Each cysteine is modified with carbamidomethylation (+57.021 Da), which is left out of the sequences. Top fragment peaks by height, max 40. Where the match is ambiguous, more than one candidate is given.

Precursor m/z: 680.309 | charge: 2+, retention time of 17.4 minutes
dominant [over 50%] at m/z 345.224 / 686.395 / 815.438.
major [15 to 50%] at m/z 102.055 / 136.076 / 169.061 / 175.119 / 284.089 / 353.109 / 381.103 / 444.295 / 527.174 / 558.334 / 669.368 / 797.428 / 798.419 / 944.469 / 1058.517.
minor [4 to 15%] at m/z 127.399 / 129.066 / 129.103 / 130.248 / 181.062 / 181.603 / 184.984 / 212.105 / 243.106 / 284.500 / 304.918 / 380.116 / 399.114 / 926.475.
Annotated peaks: a1 (102.055), b2-H2O (169.061), y1 (175.119), internal QN (243.106), b3-H2O (284.089), y3 (345.224), b4-NH3 (399.114), y4 (444.295), b5-H2O (527.174), y5 (558.334), y6-NH3 (669.368), y6 (686.395), y7-H2O (797.428), y7-NH3 (798.419), y7 (815.438), y8-H2O (926.475), y8 (944.469), y9 (1058.517)
First choice: EGDNEEQNVGIR
Est. probability: 0.99
Mods: none
Calculated mass: 1358.6062 Da
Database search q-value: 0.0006
Protein: Chaperonin GroEL (groL, A0ABD4KMS5)
Protein positions: 430-441
Organism: Vibrio anguillarum
Precursor neutral mass: 1358.603 Da
Termini: one end was not made by the enzyme
Order not shown by the fragments: E1-D3, G10-I11

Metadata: Species in the dataset: Vibrio anguillarum and Elsinorevirus NO16. Protease used: trypsin. Instrument: Orbitrap Exploris 240 (fragmentation by HCD).